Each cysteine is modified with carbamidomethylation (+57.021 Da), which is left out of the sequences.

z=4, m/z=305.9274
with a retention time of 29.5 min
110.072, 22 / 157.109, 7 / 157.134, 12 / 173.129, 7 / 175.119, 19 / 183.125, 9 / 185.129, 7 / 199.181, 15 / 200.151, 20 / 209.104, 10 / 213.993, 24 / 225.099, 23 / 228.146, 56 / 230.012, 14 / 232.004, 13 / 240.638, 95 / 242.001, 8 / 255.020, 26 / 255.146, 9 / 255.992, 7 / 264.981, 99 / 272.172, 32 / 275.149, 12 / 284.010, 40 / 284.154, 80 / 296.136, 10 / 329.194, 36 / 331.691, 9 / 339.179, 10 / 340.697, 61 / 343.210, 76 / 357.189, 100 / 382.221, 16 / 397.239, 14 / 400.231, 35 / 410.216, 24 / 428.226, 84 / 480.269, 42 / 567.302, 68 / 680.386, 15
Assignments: 110.07 is H immonium, 157.11 is y_1-H2O, 157.13 is int(AL-CO), 175.12 is y_1, 185.13 is int(AL), 200.15 is a_2, 209.10 is int(HA), 225.10 is int(SH), 228.15 is b_2, 240.64 is y_4^2, 255.15 is y_2-NH3, 272.17 is y_2, 275.15 is y_5-H2O^2, 284.15 is y_5^2, 296.14 is int(SHA), 329.19 is a_3, 331.69 is y_6-H2O^2, 339.18 is b_3-H2O, 340.70 is y_6^2, 343.21 is y_3, 357.19 is b_3, 397.24 is y_7^2, 400.23 is a_4, 410.22 is b_4-H2O, 428.23 is b_4, 480.27 is y_4, 567.30 is y_5, 680.39 is y_6
Matches:
* RAEALLSHAPR (0.99)
Modifications: none; Calculated monoisotopic mass: 1219.6786 Da; Precursor mass error: +1.6 ppm; Backbone bonds with an ion: 9 of 10; Species: Homo sapiens

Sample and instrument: The specimen is from Homo sapiens. Tandem mass spectra were obtained by HCD.